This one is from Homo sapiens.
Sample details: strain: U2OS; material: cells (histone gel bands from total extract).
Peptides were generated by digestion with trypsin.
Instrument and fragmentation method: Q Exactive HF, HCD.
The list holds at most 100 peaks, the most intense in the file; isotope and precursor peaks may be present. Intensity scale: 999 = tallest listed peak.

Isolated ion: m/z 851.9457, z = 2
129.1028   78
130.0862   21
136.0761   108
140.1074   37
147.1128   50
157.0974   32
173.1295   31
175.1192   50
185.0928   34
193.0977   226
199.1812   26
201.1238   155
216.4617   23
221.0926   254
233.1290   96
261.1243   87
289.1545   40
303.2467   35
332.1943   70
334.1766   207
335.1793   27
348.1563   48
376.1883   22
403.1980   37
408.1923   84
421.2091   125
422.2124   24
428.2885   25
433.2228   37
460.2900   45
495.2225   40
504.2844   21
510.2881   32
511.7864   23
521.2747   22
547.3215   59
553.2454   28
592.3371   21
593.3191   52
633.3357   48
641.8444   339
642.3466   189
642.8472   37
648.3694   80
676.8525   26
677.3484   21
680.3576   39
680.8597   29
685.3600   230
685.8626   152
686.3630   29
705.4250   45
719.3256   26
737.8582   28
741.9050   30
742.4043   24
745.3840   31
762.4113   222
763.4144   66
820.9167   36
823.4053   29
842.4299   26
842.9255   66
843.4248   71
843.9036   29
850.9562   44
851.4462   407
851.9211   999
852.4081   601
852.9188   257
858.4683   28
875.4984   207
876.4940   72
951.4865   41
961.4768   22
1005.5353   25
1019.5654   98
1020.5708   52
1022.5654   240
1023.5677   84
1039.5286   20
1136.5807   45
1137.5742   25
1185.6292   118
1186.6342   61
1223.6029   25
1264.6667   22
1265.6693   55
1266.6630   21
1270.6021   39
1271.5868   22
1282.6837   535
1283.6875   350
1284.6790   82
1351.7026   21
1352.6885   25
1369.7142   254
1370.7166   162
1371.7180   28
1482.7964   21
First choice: GYISPYFINTSKGQK
Reliability: confident
Formula: C79H119N19O23
Theoretical neutral mass: 1701.8726 Da
Precursor error: +2.5 ppm
Explained intensity: 61%
Cleavages seen: 12 of 14
Protein match: 60 kDa heat shock protein, mitochondrial (HSPD1, P10809)
Protein positions: 222-236
Protein's organism: Homo sapiens
Residues whose order the peaks leave open: G1-Y2, G13-Q14
Identified fragments: 147.1128 y1+, 332.1943 y3+, 460.2900 y4+, 547.3215 y5+, 648.3694 y6+, 762.4113 y7+, 875.4984 y8+, 1022.5654 y9+, 511.7864 y9++, 1185.6292 y10+, 593.3191 y10++, 1282.6837 y11+, 641.8444 y11++, 1369.7142 y12+, 685.3600 y12++, 1482.7964 y13+, 741.9050 y13++, 221.0926 b2+, 334.1766 b3+, 421.2091 b4+, 129.1028 y1-H2O+, 130.0862 y1-NH3+, 745.3840 y7-NH3+, 858.4683 y8-NH3+, 1005.5353 y9-NH3+, 1264.6667 y11-H2O+, 633.3357 y11-NH3++, 1351.7026 y12-H2O+, 1352.6885 y12-NH3+, 676.8525 y12-NH3++, 403.1980 b4-H2O+, 193.0977 a2+, 157.0974 int(SP-CO), 173.1295 int(IS-CO), 185.0928 int(SP), 201.1238 int(IS), 233.1290 int(PY-CO), 261.1243 int(PY), 348.1563 int(SPY), 408.1923 int(PYF), 495.2225 int(SPYF), 521.2747 int(PYFI), 136.0761 imm Y, 335.1793 b3+ iso1, 422.2124 b4+ iso1, 642.3466 y11++ iso1, 642.8472 y11++ iso2, 677.3484 y12-NH3++ iso1, 685.8626 y12++ iso1, 686.3630 y12++ iso2, 742.4043 y13++ iso1, 763.4144 y7+ iso1, 876.4940 y8+ iso1, 1023.5677 y9+ iso1, 1186.6342 y10+ iso1, 1283.6875 y11+ iso1, 1370.7166 y12+ iso1, 1371.7180 y12+ iso2